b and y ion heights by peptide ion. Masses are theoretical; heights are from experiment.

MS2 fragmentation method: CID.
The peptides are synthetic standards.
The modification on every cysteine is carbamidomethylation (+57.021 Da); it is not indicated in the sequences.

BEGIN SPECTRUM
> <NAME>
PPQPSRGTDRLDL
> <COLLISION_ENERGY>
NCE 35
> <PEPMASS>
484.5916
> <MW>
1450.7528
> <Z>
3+
|Peak m/z|INTENSITY|assignment|
|---:|---:|---:|
|195.113|1|b2|
|323.171|2|b3|
|332.182|2|b6^2+|
|420.224|1|b4|
|468.730|4|b9^2+|
|473.259|1|y8^2+|
|516.314|5|y4|
|565.302|36|y10^2+|
|629.331|10|y11^2+|
|660.836|2|b12^2+|
|677.857|100|y12^2+|
|789.410|1|y7|
END SPECTRUM

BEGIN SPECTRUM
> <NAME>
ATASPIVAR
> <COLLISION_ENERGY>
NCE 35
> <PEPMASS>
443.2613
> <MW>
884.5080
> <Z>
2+
|Peak m/z|INTENSITY|assignment|
|---:|---:|---:|
|173.092|23|b2|
|175.119|2|y1|
|244.129|3|b3|
|246.156|7|y2|
|278.184|15|y5^2+|
|321.700|4|y6^2+|
|331.161|45|b4|
|345.224|4|y3|
|357.219|8|y7^2+|
|407.743|7|y8^2+|
|428.214|2|b5|
|458.309|3|y4|
|541.298|2|b6|
|555.361|100|y5|
|640.366|3|b7|
|642.393|36|y6|
|711.404|1|b8|
|713.430|78|y7|
END SPECTRUM

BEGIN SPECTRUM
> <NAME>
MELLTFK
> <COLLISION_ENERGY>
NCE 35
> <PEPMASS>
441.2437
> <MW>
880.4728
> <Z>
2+
|Peak m/z|INTENSITY|assignment|
|---:|---:|---:|
|261.090|43|b2|
|294.181|3|y2|
|374.174|10|b3|
|375.723|1|y6^2+|
|395.229|10|y3|
|487.258|3|b4|
|508.313|16|y4|
|621.397|100|y5|
|750.440|39|y6|
END SPECTRUM